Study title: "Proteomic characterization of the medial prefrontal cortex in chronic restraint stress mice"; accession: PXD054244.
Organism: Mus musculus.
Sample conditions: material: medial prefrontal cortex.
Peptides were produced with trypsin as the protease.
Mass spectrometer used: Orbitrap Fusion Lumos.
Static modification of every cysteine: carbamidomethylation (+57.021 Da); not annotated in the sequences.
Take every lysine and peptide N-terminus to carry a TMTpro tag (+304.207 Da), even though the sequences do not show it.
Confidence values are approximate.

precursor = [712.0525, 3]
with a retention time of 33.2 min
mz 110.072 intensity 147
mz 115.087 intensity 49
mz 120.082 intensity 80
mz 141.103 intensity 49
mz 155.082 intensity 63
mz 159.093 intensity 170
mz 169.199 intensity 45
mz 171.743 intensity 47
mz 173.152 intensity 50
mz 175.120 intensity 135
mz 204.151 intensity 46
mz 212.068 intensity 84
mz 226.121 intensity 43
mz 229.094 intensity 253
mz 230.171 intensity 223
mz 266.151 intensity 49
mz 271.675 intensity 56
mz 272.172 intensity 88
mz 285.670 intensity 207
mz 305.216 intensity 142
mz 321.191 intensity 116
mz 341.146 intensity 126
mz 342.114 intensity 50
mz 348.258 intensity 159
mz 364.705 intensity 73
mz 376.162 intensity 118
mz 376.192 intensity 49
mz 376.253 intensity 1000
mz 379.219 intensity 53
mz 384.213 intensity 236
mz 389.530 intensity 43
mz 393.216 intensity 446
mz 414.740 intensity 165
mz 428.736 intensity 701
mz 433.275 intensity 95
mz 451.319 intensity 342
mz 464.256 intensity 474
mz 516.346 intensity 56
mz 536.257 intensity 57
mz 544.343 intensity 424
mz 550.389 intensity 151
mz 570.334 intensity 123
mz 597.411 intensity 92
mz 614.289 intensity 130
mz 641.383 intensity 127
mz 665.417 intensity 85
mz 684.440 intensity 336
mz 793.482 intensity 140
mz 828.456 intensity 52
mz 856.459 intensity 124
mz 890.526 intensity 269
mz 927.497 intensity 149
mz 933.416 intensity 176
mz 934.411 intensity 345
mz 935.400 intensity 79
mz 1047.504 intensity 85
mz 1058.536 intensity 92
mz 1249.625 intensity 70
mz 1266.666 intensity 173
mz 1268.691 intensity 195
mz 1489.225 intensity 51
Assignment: AGHASGAAMWPGADVK
Posterior probability: 99%
Alternative assignments: -
Matched intensity: 58%
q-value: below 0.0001
Measured neutral mass: 2133.136 Da
Order taken from the database: G12-A13
Annotation: imm(H) = 110.072; internal PG = 155.082; imm(W) = 159.093; internal PGA = 226.121; b3++ = 285.670; cleaved tag = 305.216; b4++ = 321.191; internal PGAD = 341.146; a1 = 348.258; b5++ = 364.705; b1 = 376.253; b6-H2O++ = 384.213; b6++ = 393.216; b7++ = 428.736; b2 = 433.275; y1 = 451.319; b8++ = 464.256; y2 = 550.389; b3 = 570.334; y3 = 665.417; y5 = 793.482; b7 = 856.459; y6 = 890.526; b8 = 927.497; b9 = 1058.536